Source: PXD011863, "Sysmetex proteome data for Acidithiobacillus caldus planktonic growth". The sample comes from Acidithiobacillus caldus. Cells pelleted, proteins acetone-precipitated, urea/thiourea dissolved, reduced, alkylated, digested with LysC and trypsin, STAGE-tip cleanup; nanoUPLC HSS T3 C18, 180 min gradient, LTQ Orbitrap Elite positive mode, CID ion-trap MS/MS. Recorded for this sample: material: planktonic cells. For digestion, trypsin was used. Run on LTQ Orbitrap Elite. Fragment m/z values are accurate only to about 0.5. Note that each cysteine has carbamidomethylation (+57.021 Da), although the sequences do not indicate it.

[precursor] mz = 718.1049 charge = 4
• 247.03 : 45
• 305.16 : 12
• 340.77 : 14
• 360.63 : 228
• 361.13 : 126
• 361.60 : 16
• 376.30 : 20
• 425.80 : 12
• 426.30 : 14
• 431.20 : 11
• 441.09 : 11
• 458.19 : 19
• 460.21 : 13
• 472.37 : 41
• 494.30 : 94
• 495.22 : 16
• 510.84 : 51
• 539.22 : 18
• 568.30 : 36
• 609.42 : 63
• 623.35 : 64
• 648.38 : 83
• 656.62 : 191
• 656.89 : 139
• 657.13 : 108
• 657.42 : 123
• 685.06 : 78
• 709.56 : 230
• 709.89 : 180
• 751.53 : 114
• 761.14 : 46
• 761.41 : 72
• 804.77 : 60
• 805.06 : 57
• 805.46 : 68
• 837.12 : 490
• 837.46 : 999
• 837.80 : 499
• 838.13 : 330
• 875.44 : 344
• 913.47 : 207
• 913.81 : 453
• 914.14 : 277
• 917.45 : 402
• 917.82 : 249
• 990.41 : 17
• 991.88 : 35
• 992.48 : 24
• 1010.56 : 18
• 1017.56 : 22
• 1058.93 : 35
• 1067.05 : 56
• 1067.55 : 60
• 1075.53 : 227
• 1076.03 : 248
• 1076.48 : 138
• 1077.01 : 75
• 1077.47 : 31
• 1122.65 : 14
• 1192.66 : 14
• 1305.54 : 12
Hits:
1. MDNPMEVSPIRTPRIDEPAPEFTAR (confident)
Mods: none
Formula: C123H197N35O40S2
Error: +0.2 ppm
Bond coverage: 11 of 24
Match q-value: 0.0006
Protein's organism: Acidithiobacillus caldus
Precursor neutral mass: 2868.390 Da
Assigned peaks: 837.46 y22+++, 913.81 y24+++, 875.44 y23+++ or b23+++, 917.82 b16-H2O++, 360.63 y6++, 1075.53 b19++, 361.13 b3, 494.30 y4, 685.06 y18+++, 761.41 y20+++, 623.35 y5, 247.03 b2, 991.88 b17++, 1017.56 y9, 458.19 b4, 495.22 y4 M+1